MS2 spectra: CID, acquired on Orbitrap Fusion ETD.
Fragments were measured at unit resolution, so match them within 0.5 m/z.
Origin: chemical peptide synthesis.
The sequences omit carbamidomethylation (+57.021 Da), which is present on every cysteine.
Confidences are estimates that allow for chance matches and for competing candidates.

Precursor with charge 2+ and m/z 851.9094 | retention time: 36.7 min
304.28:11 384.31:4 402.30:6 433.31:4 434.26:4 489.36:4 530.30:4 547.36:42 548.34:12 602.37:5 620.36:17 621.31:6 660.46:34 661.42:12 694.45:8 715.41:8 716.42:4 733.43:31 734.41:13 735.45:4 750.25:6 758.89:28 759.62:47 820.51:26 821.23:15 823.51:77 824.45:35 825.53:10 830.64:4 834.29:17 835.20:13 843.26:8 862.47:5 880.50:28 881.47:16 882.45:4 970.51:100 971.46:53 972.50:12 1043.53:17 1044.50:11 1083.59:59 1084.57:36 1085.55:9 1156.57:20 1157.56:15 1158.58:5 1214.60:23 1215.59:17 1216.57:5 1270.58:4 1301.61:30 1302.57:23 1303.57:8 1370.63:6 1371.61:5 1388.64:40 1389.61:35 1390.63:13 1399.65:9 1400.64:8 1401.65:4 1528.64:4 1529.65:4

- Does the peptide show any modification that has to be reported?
  No reportable modification.

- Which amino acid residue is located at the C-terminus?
  Arginine (R).

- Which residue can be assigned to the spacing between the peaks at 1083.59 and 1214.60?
  Peak-to-peak difference 131.01; matches methionine (M), residue mass 131.04.

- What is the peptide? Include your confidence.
  GEKSSMLFYINEER 0.99

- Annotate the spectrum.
  y2 (304.28), b4-H2O (384.31), b4 (402.30), y3 (433.31), b5 (489.36), y4-NH3 (530.30), y4 (547.36), y4 M+1 (548.34), b6-H2O (602.37), b6 (620.36), b6 M+1 (621.31), y5 (660.46), y5 M+1 (661.42), b7-H2O (715.41), b7 (733.43), b7 M+1 (734.41), y12++ (758.89), y6 (823.51), y6 M+1 (824.45), precursor-H2O++ (843.26), b8-H2O (862.47), b8 (880.50), b8 M+1 (881.47), y7 (970.51), y7 M+1 (971.46), b9 (1043.53), b9 M+1 (1044.50), y8 (1083.59), y8 M+1 (1084.57), b10 (1156.57), b10 M+1 (1157.56), y9 (1214.60), y9 M+1 (1215.59), b11 (1270.58), y10 (1301.61), y10 M+1 (1302.57), y11-H2O (1370.63), y11 (1388.64), y11 M+1 (1389.61), b12 (1399.65), b12 M+1 (1400.64), b13 (1528.64), b13 M+1 (1529.65)